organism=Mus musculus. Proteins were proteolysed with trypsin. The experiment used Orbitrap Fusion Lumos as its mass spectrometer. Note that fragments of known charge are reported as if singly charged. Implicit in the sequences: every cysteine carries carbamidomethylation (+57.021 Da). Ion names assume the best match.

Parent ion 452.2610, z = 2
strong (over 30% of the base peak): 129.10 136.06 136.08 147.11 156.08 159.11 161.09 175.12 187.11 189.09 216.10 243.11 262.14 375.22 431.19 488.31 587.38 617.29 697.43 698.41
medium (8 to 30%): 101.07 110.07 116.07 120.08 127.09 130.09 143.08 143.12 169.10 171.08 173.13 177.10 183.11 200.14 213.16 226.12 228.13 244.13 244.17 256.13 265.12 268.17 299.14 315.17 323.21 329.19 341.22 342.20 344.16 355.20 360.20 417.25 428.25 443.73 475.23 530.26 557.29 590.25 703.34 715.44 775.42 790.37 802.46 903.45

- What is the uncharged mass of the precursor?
  The expression (m/z − 1.00728) × 2 evaluates to 902.507 Da.

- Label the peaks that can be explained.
  147.11  y1 +K
262.14  y2 +D
375.22  y3 +I
488.31  y4 +L
587.38  y5 +V
715.44  y6 +Q
802.46  y7 +S
189.09  b2 +TS
129.10  y1-H2O
130.09  y1-NH3
244.13  y2-H2O
697.43  y6-H2O
698.41  y6-NH3
171.08  b2-H2O
299.14  b3-H2O
161.09  a2
315.17  internal SQV
341.22  internal QVL
342.20  internal LID
428.25  internal SQVL
101.07  imm. Q

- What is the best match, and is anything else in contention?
  TSQVLIDK (very high)

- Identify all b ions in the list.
  b2.

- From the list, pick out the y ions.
  y1, y2, y3, y4, y5, y6 and y7.

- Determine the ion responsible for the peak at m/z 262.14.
  Assignment for m/z 262.14: y2, i.e. the last 2 residues (DK), charge 1+.